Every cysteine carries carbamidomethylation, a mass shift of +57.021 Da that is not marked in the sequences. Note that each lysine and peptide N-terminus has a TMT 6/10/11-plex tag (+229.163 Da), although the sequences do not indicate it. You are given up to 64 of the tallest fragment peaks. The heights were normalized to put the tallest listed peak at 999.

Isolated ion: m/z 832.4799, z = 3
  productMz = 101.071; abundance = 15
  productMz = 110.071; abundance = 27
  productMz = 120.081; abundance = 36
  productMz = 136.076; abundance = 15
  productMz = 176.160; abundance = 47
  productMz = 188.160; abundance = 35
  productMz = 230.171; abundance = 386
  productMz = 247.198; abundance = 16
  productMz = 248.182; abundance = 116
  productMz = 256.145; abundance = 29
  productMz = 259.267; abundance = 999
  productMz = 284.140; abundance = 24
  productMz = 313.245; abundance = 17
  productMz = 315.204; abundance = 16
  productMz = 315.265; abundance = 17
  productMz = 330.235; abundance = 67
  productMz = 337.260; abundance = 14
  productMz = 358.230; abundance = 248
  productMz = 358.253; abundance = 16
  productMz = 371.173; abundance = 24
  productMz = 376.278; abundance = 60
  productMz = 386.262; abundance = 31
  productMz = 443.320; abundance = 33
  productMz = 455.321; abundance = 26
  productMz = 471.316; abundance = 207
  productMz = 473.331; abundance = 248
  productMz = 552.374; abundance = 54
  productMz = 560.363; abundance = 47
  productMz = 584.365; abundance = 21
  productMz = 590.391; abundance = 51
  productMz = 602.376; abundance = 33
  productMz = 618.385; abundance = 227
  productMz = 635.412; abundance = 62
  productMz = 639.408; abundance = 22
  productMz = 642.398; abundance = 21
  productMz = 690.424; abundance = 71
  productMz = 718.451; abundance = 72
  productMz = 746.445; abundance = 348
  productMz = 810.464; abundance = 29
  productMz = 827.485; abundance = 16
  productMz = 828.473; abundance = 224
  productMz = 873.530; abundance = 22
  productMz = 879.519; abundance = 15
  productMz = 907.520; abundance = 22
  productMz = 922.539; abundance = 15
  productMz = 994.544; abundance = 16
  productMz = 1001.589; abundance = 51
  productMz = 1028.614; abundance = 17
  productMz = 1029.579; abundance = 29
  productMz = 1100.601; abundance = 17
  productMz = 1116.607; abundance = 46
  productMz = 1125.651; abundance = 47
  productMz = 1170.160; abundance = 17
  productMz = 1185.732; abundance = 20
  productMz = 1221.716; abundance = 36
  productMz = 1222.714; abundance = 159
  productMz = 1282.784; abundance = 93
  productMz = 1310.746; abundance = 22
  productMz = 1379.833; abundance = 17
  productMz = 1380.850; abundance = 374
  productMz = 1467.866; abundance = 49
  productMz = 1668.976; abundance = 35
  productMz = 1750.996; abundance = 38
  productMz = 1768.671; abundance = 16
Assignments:
101.07 → Q immonium
120.08 → F immonium
230.17 → cleaved tag
256.15 → internal PW-CO
284.14 → internal PW
330.24 → a1
358.23 → b1
371.17 → internal PWS
376.28 → y1
443.32 → a2
455.32 → y2-H2O
471.32 → b2
473.33 → y2
552.37 → internal PPK
584.37 → y3-H2O
590.39 → a3
602.38 → y3
618.39 → b3
639.41 → internal SPPK
690.42 → y8++
718.45 → a4
746.45 → b4
810.46 → y5-H2O
828.47 → y5
907.52 → internal PPKPEE
922.54 → internal PWSPPK
1001.59 → a6
1029.58 → b6
1116.61 → b7
1185.73 → y6
1282.78 → y7
1379.83 → y8
Top candidate: QLFQPWSPPKPEEPK
Confidence in the match: 99%
Other possibilities: nothing close
PTMs: only the fixed ones | Calculated mass: 2494.4193 Da | Precursor mass error: -0.6 ppm | Neutral mass: 2494.418 Da | Stretches of unproven order: P5-W6, P11-E12

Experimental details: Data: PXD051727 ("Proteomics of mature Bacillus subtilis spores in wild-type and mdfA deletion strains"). Sample origin: Bacillus subtilis PY79. Digestion: trypsin. Instrument for these spectra: Orbitrap Fusion.